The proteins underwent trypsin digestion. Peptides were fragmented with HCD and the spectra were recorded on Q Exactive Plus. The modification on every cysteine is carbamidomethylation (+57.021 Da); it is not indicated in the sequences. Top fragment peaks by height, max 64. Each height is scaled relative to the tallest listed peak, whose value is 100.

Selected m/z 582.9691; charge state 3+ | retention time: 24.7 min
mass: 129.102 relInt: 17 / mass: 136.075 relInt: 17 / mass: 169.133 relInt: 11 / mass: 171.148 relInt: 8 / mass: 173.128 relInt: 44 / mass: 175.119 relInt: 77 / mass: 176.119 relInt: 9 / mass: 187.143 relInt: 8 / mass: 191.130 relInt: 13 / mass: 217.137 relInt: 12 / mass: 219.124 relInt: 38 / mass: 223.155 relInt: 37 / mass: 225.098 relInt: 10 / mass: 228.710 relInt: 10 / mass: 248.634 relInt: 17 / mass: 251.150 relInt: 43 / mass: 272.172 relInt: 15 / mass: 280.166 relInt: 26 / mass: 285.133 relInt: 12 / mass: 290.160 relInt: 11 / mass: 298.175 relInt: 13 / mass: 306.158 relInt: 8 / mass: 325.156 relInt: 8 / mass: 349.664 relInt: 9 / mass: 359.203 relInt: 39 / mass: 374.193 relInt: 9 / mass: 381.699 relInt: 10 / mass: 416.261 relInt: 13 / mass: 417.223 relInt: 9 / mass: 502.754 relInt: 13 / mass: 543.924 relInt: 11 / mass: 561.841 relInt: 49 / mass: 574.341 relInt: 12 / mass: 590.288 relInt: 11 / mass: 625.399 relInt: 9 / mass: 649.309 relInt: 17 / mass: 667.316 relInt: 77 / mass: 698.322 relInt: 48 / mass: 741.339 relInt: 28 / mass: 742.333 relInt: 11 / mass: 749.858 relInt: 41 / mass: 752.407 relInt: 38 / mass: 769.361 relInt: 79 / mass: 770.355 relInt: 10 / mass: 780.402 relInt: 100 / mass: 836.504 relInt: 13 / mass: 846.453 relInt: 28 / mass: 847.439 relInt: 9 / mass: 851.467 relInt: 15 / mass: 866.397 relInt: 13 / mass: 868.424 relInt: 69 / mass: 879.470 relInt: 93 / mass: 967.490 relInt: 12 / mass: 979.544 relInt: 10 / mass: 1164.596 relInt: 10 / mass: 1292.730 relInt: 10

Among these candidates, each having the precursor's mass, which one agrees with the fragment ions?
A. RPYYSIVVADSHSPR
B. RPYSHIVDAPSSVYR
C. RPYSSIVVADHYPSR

A, which is RPYYSIVVADSHSPR.

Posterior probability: 99%
Explained peaks: Imm-Y at 136.08; y1 at 175.12; int SH at 225.10; y4^2+ at 248.63; y2 at 272.17; b5-H2O^2+ at 325.16; y6^2+ at 349.66; y3 at 359.20; b6-H2O^2+ at 381.70; b3 at 417.22; b5-H2O at 649.31; b5 at 667.32; y6 at 698.32; a6 at 752.41; y7 at 769.36; b6 at 780.40; y8 at 868.42; b7 at 879.47; y9 at 967.49; b10 at 1164.60